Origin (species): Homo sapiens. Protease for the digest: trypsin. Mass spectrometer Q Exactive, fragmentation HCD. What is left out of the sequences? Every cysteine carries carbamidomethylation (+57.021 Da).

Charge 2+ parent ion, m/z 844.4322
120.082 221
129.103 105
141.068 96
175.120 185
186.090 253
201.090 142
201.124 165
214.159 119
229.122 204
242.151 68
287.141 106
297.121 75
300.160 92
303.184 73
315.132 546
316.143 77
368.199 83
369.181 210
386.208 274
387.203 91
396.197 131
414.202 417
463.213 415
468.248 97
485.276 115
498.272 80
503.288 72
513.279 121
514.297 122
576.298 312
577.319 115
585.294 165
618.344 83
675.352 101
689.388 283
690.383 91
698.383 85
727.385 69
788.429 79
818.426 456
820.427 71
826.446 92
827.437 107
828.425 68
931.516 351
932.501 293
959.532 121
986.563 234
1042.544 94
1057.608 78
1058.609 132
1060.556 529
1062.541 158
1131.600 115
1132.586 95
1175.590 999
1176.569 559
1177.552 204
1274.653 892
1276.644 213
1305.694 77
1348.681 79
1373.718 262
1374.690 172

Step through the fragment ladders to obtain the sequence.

At charge 2+, a precursor m/z of 844.4322 gives a neutral mass of 1686.850 Da.

Reading from the C-terminal end, the y series starts at water plus a proton (19.018):
y1 175.120: +156.102 = R
y2 303.184: +128.064 = Q
y3 463.213: +160.029 = C(+57.02)
y4 576.298: +113.085 = L/I
y5 689.388: +113.090 = L/I
y6 818.426: +129.038 = E
y7 931.516: +113.090 = L/I
y8 1060.556: +129.040 = E
y9 1175.590: +115.034 = D
y10 1274.653: +99.063 = V
y11 1373.718: +99.065 = V
Difference between MH+ and the last y ion: 314.14 = a gap consistent with Q + W

The b-ion series, read from the N-terminus, with a start of 1.007 (one proton):
b 186.090: +185.083 = a gap consistent with A + N, or G + Q
b 315.132: +129.042 = E
b 414.202: +99.070 = V

Result: [gap 185.083]EVVDELELLCQR, incomplete where a mass is shown. Read L as L or I.

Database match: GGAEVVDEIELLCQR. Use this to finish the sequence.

The gap of 185.083 is GGA, calculated 185.080.
Whole peptide: calculated 1686.825 Da, measured 1686.850.

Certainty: confident, 99%
Peaks accounted for:
y1 175.120
y2 303.184
y3 463.213
y4 576.298
y5 689.388
y6 818.426
y7 931.516
y8 1060.556
y9 1175.590
y10 1274.653
y11 1373.718
b3 186.090
b4 315.132
b5 414.202
y8-18 1042.544
b4-18 297.121
a5 386.208
AE internal 201.090
EV-28 internal 201.124
EV internal 229.122
AEV internal 300.160